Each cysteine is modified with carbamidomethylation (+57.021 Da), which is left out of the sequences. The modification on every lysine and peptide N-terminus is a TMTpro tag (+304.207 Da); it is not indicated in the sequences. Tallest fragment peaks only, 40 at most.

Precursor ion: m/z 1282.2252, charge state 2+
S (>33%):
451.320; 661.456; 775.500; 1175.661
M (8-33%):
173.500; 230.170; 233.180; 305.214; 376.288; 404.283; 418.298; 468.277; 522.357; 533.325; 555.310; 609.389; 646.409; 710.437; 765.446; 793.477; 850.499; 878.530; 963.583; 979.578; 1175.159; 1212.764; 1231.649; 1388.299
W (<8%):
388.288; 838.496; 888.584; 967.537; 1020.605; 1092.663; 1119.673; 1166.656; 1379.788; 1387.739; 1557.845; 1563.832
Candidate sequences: {"LPDM[+15.9949]LNAEIVLGNVQNAK": "low"}
Precursor neutral mass: 2562.436 Da
Peak identities:
- 305.214: cleaved tag
- 418.298: b1
- 451.320: y1
- 522.357: y2
- 967.537: y15(2+)

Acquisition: The material is from Rattus norvegicus. Recorded for this sample: material: whole brain. The digest was prepared with trypsin. Tandem mass spectra were obtained on Orbitrap Fusion by means of HCD fragmentation.